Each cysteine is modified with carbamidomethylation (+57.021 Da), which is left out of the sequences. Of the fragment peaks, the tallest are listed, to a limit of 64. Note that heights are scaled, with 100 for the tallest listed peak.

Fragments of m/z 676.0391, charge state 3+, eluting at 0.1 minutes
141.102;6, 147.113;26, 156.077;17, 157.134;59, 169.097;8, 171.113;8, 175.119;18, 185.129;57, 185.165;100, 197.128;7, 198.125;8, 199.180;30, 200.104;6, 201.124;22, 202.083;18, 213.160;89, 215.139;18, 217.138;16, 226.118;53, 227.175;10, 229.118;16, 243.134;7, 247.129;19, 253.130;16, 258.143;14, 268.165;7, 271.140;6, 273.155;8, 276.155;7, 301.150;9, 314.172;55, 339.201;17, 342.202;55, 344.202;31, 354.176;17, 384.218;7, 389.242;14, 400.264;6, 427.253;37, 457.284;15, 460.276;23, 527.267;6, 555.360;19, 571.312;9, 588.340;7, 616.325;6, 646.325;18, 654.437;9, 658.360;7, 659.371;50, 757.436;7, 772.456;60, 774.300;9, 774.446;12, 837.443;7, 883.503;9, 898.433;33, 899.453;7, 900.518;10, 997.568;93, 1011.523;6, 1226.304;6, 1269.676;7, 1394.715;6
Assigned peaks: 147.11 [y(1)], 276.16 [y(2)], 389.24 [y(3)], 460.28 [y(4)], 588.34 [y(5)], 659.37 [y(6)], 772.46 [y(7)], 900.52 [y(8)], 997.57 [y(9)], 1269.68 [y(12)], 213.16 [b(2)], 344.20 [b(3)], 457.28 [b(4)], 658.36 [b(7)], 258.14 [y(2)-18], 571.31 [y(5)-17], 1011.52 [b(11)-18], 185.17 [a(2)], 157.13 [internal-LA-28], 171.11 [internal-VA], 185.13 [internal-LA], 198.13 [internal-PQ-28], 200.10 [internal-AQ], 201.12 [internal-LS], 202.08 [internal-SN], 215.14 [internal-LE-28], 226.12 [internal-PQ], 243.13 [internal-LE], 271.14 [internal-AQA], 301.15 [internal-SGGV], 314.17 [internal-ALE], 339.20 [internal-PQL]
Suggested sequence: IVMLSGGVASNPQLAQALEK
Confidence: confident
Next best: -
Elemental formula: C88H152N24O28S; Calculated mass: 2025.0929 Da; Mass error: +1.3 ppm; Intensity explained: 67%; Observed mass: 2025.095 Da; Order not fixed by the main ion series: I1-V2, S5-G7, A9-N11

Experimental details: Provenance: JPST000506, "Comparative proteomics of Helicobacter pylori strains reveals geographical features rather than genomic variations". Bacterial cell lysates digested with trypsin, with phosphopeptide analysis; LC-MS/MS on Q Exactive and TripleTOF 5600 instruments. The sample: organism: Helicobacter pylori. Enzyme: trypsin.